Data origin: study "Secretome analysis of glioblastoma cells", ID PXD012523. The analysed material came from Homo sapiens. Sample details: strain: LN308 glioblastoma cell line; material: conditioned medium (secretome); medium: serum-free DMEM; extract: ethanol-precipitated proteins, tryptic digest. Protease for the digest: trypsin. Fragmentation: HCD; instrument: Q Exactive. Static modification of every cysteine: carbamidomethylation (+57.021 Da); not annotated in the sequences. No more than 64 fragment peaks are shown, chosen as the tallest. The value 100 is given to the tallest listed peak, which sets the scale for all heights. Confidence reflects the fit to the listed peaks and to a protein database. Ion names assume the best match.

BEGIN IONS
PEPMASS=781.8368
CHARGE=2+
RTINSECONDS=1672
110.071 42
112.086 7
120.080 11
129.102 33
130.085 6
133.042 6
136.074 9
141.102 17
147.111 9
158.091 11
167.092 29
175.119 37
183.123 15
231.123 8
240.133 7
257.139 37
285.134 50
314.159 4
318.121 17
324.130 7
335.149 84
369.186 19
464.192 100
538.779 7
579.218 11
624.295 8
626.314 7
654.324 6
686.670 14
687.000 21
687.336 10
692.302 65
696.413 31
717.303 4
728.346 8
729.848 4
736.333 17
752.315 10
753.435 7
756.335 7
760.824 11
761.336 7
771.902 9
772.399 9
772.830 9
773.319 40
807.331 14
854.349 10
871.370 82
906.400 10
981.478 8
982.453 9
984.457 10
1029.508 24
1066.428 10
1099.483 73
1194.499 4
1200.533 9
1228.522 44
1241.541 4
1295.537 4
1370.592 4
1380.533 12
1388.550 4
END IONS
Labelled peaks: y1 +R (175.119) | y2 +C (335.149) | y3 +E (464.192) | y4 +D (579.218) | y5 +I (692.302) | y6 +D (807.331) | y7 +V (906.400) | y8 +C (1066.428) | y9 +Q (1194.499) | y11 +GE (1380.533) | b1 +(+26.02)-R (183.123) | b3 +GE (369.186) | b6 +QCV (756.335) | b7 +D (871.370) | b8 +I (984.457) | b9 +D (1099.483) | b10 +E (1228.522) | b11 +C (1388.550) | y1-17 (158.091) | y2-17 (318.121) | b7-17 (854.349) | a6 (728.346) | a10 (1200.533) | p-18^2 (772.830) | p-17^2 (773.319) | imm R-17 (112.086) | imm C(cam) (133.042)
Ranked matches:
1. (+26.02)-RGEQCVDIDECR	fairly high
Modifications: an acetaldehyde adduct on the N-terminus; Mass error: -1.5 ppm; Cleavages seen: 10 of 11; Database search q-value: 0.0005; Source protein: Isoform 5 of EGF-containing fibulin-like extracellular matrix protein 1 (EFEMP1, Q12805-5); Taxon: Homo sapiens